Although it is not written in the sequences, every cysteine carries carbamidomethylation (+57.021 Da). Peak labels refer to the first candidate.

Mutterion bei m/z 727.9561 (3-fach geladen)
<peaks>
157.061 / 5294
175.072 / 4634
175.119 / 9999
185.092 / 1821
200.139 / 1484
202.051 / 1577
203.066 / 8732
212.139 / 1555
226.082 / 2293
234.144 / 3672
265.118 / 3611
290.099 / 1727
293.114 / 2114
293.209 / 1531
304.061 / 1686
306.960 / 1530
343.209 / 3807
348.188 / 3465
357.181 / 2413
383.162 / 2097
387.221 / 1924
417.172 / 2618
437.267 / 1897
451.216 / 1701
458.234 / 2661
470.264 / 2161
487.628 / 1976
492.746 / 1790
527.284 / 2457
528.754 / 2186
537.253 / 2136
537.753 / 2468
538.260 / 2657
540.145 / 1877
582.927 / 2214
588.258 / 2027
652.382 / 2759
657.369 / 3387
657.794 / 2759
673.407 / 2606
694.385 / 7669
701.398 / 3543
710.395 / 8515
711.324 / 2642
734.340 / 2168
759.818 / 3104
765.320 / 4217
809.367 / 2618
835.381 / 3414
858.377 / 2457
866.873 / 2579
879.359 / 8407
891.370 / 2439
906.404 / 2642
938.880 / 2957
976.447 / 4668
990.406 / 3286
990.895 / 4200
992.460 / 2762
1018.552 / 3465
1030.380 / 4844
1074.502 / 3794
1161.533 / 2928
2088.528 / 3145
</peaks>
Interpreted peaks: 234.14 -> y2 +SK, 348.19 -> y3 +N, 765.32 -> y6 +CQE, 383.16 -> y6^2+, 879.36 -> y7 +N, 992.46 -> y8 +L, 759.82 -> y13^2+, 809.37 -> y14^2+ +V, 866.87 -> y15^2+ +D, 990.41 -> y17^2+ +SC, 203.07 -> b2 +SD, 290.10 -> b3 +S, 1030.38 -> b10, 588.26 -> y5-17, 175.07 -> a2
What it could be:
1. SDSCDVHTGACLNCQENSK (prob. 99%)
Modifications: only the fixed ones | Precursor error: -2.6 ppm | Explained intensity: 29% | Cleavages seen: 11 of 18 | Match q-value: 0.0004 | Species: Mus musculus | Precursor neutral mass: 2180.846 Da | Order taken from the database: S1-D2, H7-A10, C14-E16, S18-K19

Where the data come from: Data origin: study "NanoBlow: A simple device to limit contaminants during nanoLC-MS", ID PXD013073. Sample: Mus musculus. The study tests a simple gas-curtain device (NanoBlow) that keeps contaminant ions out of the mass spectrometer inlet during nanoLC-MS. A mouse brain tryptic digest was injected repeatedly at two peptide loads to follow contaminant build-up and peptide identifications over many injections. Recorded for this sample: material: brain tryptic digest; dose: 100 ng peptide injected. The enzyme used for digestion was trypsin. Setup: Q Exactive, HCD.